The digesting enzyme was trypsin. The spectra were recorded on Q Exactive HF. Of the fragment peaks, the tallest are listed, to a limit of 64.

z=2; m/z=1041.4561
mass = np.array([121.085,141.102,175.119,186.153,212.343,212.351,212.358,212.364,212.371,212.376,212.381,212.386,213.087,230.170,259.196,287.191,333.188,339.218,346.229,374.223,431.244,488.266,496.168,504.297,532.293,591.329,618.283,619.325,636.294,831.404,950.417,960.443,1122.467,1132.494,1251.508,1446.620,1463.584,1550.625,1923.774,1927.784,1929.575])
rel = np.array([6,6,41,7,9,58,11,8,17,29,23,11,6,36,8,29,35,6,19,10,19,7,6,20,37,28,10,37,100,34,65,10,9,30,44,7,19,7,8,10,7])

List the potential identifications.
{"[TMT6plex]-GSGTSPDEGDAQDSSESAR": "99%"}

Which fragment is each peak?
175.119: y1 | 213.087: int. PD | 230.170: cleaved tag | 259.196: a1 | 287.191: b1 | 333.188: y3 | 346.229: a2 | 374.223: b2 | 431.244: b3 | 504.297: a4 | 532.293: b4 | 591.329: a5 | 618.283: y6-H2O | 619.325: b5 | 636.294: y6 | 831.404: b7 | 950.417: y9 | 960.443: b8 | 1122.467: y11 | 1132.494: b10 | 1251.508: y12 | 1446.620: b13 | 1463.584: y14 | 1550.625: y15